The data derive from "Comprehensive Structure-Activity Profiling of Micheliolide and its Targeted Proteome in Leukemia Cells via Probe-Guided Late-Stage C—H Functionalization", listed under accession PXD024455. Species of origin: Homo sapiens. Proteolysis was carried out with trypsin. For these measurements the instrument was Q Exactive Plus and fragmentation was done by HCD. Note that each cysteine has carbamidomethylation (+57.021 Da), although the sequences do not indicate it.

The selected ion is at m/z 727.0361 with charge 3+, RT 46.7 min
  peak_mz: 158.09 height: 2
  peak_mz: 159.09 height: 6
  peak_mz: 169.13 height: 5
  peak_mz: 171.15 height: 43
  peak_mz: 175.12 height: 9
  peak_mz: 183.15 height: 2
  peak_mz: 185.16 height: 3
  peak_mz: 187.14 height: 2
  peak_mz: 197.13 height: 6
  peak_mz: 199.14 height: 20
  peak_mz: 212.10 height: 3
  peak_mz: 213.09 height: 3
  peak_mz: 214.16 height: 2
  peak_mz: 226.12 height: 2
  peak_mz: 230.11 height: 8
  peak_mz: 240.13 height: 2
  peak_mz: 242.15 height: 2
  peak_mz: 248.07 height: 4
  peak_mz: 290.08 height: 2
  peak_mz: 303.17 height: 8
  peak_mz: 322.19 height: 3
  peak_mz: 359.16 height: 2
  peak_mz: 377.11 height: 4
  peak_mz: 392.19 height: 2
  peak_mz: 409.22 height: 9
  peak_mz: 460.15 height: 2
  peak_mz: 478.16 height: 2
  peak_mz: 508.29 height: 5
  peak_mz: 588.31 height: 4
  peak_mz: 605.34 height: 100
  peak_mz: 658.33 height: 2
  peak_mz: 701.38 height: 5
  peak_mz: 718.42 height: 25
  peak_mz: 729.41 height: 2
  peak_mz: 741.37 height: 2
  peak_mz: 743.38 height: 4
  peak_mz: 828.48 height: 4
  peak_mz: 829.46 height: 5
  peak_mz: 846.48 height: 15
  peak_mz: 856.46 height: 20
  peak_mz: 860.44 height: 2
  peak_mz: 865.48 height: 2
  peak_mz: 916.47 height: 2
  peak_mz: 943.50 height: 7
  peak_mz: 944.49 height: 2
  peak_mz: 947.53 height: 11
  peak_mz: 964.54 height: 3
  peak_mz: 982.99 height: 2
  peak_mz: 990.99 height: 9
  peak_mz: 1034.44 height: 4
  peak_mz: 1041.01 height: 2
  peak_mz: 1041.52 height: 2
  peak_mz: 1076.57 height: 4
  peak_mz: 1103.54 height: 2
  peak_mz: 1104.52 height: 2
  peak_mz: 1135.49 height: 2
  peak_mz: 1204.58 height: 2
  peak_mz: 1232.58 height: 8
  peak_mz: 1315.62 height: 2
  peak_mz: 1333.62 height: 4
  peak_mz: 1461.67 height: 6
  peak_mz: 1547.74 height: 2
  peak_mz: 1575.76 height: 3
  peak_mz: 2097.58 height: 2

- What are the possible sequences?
  #1 VVSDRWLSCETQLPVSFR: secure, 99%

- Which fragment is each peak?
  {"y1-NH3+": 158.09, "Imm-W": 159.09, "int(PV-CO)": 169.13, "a2+": 171.15, "y1+": 175.12, "int(PV)": 197.13, "b2+": 199.14, "int(TQ-H2O)": 212.10, "int(QL-CO)": 214.16, "int(TQ)": 230.11, "int(QL)": 242.15, "int(SC)": 248.07, "int(CE)": 290.08, "y5++": 303.17, "y2+": 322.19, "int(SCE)": 377.11, "y3-NH3+": 392.19, "y3+": 409.22, "y4+": 508.29, "y5-NH3+": 588.31, "y5+": 605.34, "y6+": 718.42, "b6+": 743.38, "y7-H2O+": 828.48, "y7-NH3+": 829.46, "y7+": 846.48, "b7+": 856.46, "b8+": 943.50, "y8+": 947.53, "y16++": 990.99, "y9+": 1076.57, "b9+": 1103.54, "a10+": 1204.58, "b10+": 1232.58, "b11+": 1333.62, "b12+": 1461.67}

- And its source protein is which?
  U5 small nuclear ribonucleoprotein 200 kDa helicase (SNRNP200, O75643), residues 1270 to 1287.

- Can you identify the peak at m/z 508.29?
  m/z 508.29 = y4+; the last 4 residues (VSFR), charge 1+.